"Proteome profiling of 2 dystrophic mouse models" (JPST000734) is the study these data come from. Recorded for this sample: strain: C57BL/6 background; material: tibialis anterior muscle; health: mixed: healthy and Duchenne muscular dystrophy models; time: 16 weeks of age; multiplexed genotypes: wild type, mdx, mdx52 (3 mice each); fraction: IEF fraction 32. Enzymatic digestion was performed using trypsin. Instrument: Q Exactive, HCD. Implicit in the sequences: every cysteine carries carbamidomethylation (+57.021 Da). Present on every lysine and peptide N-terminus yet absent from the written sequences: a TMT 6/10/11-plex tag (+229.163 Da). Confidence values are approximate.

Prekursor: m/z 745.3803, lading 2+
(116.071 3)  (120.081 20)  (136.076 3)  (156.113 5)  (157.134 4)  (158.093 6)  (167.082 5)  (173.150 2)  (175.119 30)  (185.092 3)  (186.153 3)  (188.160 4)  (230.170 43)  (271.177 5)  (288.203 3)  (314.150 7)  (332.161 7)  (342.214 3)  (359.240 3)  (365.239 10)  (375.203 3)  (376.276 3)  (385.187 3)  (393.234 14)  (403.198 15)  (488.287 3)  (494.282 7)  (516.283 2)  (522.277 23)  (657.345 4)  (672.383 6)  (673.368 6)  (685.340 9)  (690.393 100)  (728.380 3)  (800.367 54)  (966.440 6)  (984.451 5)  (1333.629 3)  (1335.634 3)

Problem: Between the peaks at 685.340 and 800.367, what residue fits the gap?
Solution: Between the peaks lies a gap of 115.027, matching aspartate (D), for which the residue mass is 115.027.

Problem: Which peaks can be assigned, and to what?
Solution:
- y(1), 175.119
- y(2), 288.203
- y(3), 359.240
- y(6), 690.393
- b(1), 393.234
- b(2), 522.277
- b(3), 685.340
- b(4), 800.367
- b(6), 984.451
- y(1)-NH3, 158.093
- y(2)-NH3, 271.177
- y(3)-NH3, 342.214
- y(6)-H2O, 672.383
- y(6)-NH3, 673.368
- b(6)-H2O, 966.440
- a(1), 365.239
- a(2), 494.282
- a(3), 657.345
- int(PS-H2O), 167.082
- int(PS), 185.092
- int(PSF-H2O), 314.150
- int(PSF), 332.161
- int(PSFA), 403.198
- int(PSFAI), 516.283
- imm(F), 120.081
- imm(Y), 136.076
- cleaved tag, 230.170

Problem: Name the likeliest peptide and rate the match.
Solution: YEYDPSFAIR
Estimated probability: 99%
Other possibilities: nothing close

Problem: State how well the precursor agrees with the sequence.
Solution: With a calculated m/z of 745.3799, the error comes to +0.6 ppm.

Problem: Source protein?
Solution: 5'-nucleotidase domain-containing protein 3 (Nt5dc3, Q3UHB1), residues 137 to 146 (shared; other genes: 1).

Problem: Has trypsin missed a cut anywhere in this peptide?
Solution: No missed sites.